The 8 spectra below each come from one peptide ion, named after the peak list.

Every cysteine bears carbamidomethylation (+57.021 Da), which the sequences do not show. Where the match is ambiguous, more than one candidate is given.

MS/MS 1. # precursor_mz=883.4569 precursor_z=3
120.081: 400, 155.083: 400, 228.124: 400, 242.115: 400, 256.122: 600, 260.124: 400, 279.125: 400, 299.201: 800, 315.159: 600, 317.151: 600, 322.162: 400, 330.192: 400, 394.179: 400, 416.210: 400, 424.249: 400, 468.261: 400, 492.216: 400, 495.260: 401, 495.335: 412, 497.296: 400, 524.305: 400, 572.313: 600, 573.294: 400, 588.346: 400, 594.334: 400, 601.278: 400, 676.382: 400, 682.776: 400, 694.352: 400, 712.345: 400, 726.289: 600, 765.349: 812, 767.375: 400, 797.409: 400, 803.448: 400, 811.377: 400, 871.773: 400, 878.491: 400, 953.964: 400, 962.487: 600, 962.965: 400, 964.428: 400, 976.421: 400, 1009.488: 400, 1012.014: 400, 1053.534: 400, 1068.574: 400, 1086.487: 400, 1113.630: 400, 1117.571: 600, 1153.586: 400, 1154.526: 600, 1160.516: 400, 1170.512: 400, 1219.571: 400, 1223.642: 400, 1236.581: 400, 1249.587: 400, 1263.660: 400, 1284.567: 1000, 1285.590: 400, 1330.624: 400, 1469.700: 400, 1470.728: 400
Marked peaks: 495.26 (y4), 594.33 (y5 +V), 1009.49 (y8 +HFM), 1469.70 (y13), 1012.01 (y19²⁺), 1068.57 (y20²⁺ +L), 1223.64 (y24²⁺), 260.12 (b3 +TTG), 416.21 (b5 +VG), 962.49 (b20²⁺), 953.96 (y18-NH3²⁺), 242.12 (b3-H2O), 120.08 (Imm-F)
Peptide: TTGVGPLVGAVVQGTNSTHFMVFNSK (confidence 90%)
Modifications: none; Elemental formula: C117H186N32O36S; Precursor mass error: +2.3 ppm; Residues the ladder does not order: V4-G5, V8-Q13, G14-T18, H19-F20, F23-K26

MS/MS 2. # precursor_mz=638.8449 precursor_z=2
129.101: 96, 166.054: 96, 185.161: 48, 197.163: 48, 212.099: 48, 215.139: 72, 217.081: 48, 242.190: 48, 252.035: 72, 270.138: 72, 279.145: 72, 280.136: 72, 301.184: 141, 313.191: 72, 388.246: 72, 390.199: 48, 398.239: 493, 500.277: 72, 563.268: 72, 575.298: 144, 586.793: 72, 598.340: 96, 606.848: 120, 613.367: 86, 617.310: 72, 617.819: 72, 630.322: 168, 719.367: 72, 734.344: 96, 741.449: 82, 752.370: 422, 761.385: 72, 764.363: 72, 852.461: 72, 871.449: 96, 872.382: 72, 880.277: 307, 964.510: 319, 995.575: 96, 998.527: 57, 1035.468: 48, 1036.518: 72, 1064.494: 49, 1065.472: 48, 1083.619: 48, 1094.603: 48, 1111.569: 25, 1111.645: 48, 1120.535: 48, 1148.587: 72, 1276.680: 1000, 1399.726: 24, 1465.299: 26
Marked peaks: 166.05 (y1 +M(+15.99)), 1148.59 (y9), 242.19 (b2 +KL), 500.28 (b4 +EE), 741.45 (b6 +KI), 1111.65 (b9 +QEL), 215.14 (y2-CH4SO), 1094.60 (b9-NH3), 606.85 (precursor-CH4SO²⁺), 630.32 (precursor-NH3²⁺), 1276.68 (precursor)
Peptide: KLEEKIQELM(+15.99) (confidence 90%)
Modifications: oxidation on M10; Elemental formula: C55H97N13O19S; Precursor mass error: +0.6 ppm; Protein match: Thioredoxin domain-containing protein 8 (TXNDC8, A0A8D0J108); Protein's organism: Sus scrofa; Residues the ladder does not order: K5-I6, Q7-L9

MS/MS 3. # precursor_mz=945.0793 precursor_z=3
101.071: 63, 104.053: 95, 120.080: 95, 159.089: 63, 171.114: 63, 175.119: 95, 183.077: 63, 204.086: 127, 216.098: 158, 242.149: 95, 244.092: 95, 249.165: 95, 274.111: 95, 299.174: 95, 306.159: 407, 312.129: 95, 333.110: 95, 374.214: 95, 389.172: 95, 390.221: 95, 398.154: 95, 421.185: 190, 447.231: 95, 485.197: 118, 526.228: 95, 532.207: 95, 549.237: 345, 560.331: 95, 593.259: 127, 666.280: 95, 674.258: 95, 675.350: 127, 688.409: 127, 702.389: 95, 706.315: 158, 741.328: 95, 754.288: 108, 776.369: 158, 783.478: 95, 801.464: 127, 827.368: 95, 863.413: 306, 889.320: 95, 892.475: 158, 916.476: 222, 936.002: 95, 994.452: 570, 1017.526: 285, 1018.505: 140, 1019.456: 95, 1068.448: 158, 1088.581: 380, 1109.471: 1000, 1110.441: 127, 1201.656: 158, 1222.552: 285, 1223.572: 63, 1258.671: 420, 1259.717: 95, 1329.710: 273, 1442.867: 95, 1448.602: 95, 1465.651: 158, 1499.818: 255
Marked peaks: 175.12 (y1 +R), 306.16 (y2 +M), 421.19 (y3 +D), 549.24 (y4 +Q), 776.37 (y6 +NI), 863.41 (y7 +S), 994.45 (y8 +M), 1109.47 (y9 +D), 1222.55 (y10 +I), 1465.65 (y12 +NE), 1448.60 (y12-NH3), 183.08 (b2-H2O), 526.23 (b5-H2O), 889.32 (b8-NH3), 101.07 (Imm-Q), 104.05 (Imm-M), 120.08 (Imm-F)
Peptide: EAQNTCAMLTTFNEIDMSNIQDMR (confidence 90%)
Modifications: only the fixed ones; Elemental formula: C114H185N33O43S4; Precursor mass error: -0.9 ppm; Residues the ladder does not order: E1-F12, N13-E14, N19-I20

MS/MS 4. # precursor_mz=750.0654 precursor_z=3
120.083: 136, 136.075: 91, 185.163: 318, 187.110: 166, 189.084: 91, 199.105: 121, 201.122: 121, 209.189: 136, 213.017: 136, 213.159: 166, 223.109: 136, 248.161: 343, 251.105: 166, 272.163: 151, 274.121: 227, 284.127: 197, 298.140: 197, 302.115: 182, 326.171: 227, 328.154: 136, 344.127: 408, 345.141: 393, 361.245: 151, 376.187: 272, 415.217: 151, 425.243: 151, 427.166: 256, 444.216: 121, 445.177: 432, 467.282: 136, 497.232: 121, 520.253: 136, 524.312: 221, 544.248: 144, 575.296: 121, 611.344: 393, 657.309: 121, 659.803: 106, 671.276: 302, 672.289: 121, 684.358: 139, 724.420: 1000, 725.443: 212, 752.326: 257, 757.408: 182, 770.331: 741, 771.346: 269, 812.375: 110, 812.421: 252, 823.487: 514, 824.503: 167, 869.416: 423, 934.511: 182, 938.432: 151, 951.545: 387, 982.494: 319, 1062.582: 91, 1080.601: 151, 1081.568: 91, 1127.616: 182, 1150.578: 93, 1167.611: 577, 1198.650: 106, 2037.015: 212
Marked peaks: 248.16 (y2 +TK), 361.25 (y3 +L), 524.31 (y4 +Y), 611.34 (y5 +S), 724.42 (y6 +I), 823.49 (y7 +V), 951.55 (y8 +Q), 1080.60 (y9 +E), 1167.61 (y10 +S), 213.16 (b2 +LV), 425.24 (b4 +PD), 982.49 (b9), 1081.57 (b10 +V), 934.51 (y8-NH3), 467.28 (y8-H2O²⁺), 1062.58 (y9-H2O), 1150.58 (b11-H2O), 185.16 (a2), 326.17 (internal PEV), 344.13 (internal PDM), 345.14 (internal SEQ), 415.22 (internal EVVS), 445.18 (internal PDMT), 671.28 (internal PDMTPE), 136.08 (Imm-Y)
Peptide: LVPDMTPEVVSEQVISYLTK (confidence 99%)
Modifications: none; Elemental formula: C101H166N22O33S; Precursor mass error: +1.6 ppm; Residues the ladder does not order: L1-V2, P3-D4, M5-V9, T19-K20

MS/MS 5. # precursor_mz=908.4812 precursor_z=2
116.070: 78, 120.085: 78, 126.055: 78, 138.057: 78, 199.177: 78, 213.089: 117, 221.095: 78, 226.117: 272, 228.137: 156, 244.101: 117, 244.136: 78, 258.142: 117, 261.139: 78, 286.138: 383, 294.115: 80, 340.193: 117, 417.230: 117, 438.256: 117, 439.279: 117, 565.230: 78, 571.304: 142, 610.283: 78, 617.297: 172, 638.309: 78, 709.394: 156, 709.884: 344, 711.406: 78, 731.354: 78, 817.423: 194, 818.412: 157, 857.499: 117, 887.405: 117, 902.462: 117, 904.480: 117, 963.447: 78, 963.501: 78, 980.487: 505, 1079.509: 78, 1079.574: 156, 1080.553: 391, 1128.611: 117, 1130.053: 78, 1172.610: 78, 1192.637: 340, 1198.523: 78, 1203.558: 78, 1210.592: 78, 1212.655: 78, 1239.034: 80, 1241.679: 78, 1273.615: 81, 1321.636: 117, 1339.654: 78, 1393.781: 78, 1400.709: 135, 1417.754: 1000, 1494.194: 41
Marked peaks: 617.30 (y5), 817.42 (y7 +SL), 980.49 (y8 +Y), 1192.64 (y10 +LV), 1417.75 (y12 +PQ), 286.14 (b3 +GDI), 963.45 (y8-NH3), 1400.71 (y12-NH3), 258.14 (a3)
Peptide: GDILPQLVYSLAEQNR (confidence 90%)
Modifications: none; Elemental formula: C80H130N22O26; Precursor mass error: -2.7 ppm; Residues the ladder does not order: G1-I3, P5-Q6, L7-V8, S10-L11, A12-R16

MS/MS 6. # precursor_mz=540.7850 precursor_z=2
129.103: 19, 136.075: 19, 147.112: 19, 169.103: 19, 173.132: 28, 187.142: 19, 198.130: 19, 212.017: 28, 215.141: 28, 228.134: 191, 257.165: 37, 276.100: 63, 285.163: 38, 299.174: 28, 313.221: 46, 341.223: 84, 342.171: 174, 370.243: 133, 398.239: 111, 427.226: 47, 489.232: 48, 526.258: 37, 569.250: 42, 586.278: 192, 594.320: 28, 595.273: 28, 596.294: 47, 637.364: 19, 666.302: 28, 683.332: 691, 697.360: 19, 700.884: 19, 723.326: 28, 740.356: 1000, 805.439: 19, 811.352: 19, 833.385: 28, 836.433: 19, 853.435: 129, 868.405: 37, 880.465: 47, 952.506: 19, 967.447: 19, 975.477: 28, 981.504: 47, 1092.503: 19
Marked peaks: 489.23 (y4), 586.28 (y5 +P), 683.33 (y6 +P), 342.17 (y6²⁺), 740.36 (y7 +G), 853.44 (y8 +L), 427.23 (y8²⁺), 952.51 (y9 +V), 228.13 (b3 +AGV), 341.22 (b4 +L), 398.24 (b5 +G), 569.25 (y5-NH3), 666.30 (y6-NH3), 723.33 (y7-NH3)
Peptide: AGVLGPPPCGR (confidence 99%)
Modifications: only the fixed ones; Elemental formula: C46H77N15O13S; Precursor mass error: +0.8 ppm; Residues the ladder does not order: A1-G2, P8-R11

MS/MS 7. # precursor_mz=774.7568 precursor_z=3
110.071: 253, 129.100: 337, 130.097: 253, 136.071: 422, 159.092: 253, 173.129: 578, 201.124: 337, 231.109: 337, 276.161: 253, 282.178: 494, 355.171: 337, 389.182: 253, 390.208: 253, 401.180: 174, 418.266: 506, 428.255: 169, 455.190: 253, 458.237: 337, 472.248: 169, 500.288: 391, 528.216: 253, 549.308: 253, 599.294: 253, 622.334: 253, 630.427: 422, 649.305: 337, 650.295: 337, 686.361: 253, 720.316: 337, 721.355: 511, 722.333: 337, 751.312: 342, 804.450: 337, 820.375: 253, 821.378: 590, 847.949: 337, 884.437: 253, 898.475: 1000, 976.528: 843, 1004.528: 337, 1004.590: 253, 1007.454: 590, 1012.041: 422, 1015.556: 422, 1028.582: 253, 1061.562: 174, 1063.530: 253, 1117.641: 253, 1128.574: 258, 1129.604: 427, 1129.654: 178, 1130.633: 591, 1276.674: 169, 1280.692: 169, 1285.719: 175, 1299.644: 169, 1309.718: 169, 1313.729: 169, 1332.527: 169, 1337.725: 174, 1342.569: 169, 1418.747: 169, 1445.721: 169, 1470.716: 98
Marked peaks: 1117.64 (y10), 1280.69 (y11 +Y), 1337.73 (y12 +G), 804.45 (y15²⁺ +GNV), 847.95 (y16²⁺ +S), 898.48 (y17²⁺ +T), 976.53 (y19²⁺ +GV), 1012.04 (y20²⁺ +A), 1061.56 (y21²⁺ +V), 201.12 (b2 +IS), 428.26 (b5 +VAG), 282.18 (b3-H2O), 173.13 (a2), 110.07 (Imm-H)
Peptide: ISVAGVTSGNVGYLAHAIHQVTK (confidence 90%)
Modifications: none; Elemental formula: C103H168N30O31; Precursor mass error: -0.3 ppm; Residues the ladder does not order: I1-S2, G9-V11, L14-K23

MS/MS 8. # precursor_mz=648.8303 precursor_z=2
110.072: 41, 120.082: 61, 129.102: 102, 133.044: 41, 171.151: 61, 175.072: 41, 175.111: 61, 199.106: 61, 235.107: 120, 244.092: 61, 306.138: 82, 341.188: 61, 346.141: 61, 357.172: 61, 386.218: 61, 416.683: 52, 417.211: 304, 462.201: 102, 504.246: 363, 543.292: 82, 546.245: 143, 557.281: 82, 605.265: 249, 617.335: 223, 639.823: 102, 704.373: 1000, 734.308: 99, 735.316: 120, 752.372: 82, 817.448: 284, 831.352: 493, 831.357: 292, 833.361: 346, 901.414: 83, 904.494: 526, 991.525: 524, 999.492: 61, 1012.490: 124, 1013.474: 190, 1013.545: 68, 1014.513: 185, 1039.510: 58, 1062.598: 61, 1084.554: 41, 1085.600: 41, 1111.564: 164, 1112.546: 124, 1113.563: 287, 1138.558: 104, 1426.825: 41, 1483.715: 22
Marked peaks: 504.25 (y6), 617.34 (y7 +L), 704.37 (y8 +S), 817.45 (y9 +I), 904.49 (y10 +S), 991.53 (y11 +S), 462.20 (b5-H2O), 639.82 (precursor-H2O²⁺), 120.08 (Imm-F)
Peptide: SAFSSISLSGGAGR (confidence 90%)
Modifications: none; Elemental formula: C54H89N17O20; Precursor mass error: -0.7 ppm; Residues the ladder does not order: S1-F3, S9-R14

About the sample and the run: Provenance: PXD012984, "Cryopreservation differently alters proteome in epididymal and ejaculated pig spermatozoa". Material from Sus scrofa domesticus was analysed. The study compares the proteome of fresh and frozen-thawed boar spermatozoa taken from the cauda epididymis and from the ejaculate of the same boars, which differ in how well they survive freezing. Four sperm sources (fresh and frozen-thawed, epididymal and ejaculated) were quantified by SWATH with three technical replicates each. Sample details: material: spermatozoa. Proteolytic enzyme: trypsin. Spectrometer: TripleTOF 5600.